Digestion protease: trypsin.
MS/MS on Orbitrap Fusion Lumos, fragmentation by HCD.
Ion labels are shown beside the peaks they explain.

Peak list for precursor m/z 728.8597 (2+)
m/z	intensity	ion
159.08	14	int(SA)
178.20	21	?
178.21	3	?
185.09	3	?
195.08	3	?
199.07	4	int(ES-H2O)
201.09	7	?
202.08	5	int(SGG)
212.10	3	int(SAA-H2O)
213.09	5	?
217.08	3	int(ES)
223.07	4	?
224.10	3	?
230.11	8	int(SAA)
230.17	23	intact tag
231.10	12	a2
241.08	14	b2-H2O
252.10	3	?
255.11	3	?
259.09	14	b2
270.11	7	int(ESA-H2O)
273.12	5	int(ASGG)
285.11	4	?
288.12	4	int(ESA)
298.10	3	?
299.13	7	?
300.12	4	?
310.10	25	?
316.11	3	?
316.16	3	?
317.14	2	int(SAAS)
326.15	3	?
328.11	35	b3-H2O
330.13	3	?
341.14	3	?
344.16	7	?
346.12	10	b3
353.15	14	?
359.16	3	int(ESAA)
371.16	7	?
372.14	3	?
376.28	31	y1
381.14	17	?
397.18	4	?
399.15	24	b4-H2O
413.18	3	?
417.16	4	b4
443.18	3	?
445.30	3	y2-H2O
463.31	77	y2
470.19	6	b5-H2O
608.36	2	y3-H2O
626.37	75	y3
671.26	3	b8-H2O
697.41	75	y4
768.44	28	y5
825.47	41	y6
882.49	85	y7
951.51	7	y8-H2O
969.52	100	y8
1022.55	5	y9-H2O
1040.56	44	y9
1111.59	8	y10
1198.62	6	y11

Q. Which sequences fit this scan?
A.
1. EESAASGGAAYSK(tmt) (confidence 99%)

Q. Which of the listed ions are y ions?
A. y1, y2, y3, y4, y5, y6, y7, y8, y9, y10 and y11.

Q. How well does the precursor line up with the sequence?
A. From the calculated m/z, 728.8595, an error of +0.3 ppm follows.

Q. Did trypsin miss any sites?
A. There are none.

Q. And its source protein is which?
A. Thyroid hormone receptor-associated protein 3 (Thrap3, Q569Z6), residues 334 to 346.